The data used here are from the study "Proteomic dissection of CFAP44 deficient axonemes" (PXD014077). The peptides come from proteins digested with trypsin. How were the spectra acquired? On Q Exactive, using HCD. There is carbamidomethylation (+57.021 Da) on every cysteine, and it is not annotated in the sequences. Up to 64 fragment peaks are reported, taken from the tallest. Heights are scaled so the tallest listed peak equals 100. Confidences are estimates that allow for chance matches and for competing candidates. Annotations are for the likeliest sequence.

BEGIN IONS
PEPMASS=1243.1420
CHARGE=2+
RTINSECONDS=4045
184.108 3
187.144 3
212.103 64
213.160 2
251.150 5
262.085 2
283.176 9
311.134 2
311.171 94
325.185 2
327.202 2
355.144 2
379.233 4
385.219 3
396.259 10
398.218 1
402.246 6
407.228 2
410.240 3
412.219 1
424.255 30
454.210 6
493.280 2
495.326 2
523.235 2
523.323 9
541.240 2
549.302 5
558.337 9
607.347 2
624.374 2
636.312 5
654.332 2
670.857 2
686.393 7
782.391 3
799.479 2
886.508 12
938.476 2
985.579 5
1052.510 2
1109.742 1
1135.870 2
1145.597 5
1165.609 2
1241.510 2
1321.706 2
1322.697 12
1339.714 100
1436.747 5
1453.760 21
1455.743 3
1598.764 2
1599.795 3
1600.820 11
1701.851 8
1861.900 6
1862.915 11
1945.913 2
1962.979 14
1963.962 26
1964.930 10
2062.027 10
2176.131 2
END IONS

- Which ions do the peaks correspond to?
  y3 +NIR 402.246, y5 +GV 558.337, y6 +Q 686.393, y7 +I 799.479, y8 +S 886.508, y9 +V 985.579, y10 +C 1145.597, y12 +PP 1339.714, y13 +N 1453.760, y14 +F 1600.820, y16 +CT 1861.900, y18 +VT 2062.027, b2 +PN 212.103, b3 +V 311.171, b4 +I 424.255, b5 +V 523.323, b6 +T 624.374, y3-NH3 385.219, y12-H2O 1321.706, y12-NH3 1322.697, y13-NH3 1436.747, y17-NH3 1945.913, b4-NH3 407.228, b6-NH3 607.347, a2 184.108, a3 283.176, a4 396.259, a5 495.326, int(VI) 213.160, int(TC) 262.085, int(NVI) 327.202, int(PPC) 355.144, int(PPCV) 454.210, int(PPCVS) 541.240, int(PPCVSI) 654.332, y16 M+1 1862.915

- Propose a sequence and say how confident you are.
  PNVIVTCTFNPPCVSIQGVNIR
Probability: 0.99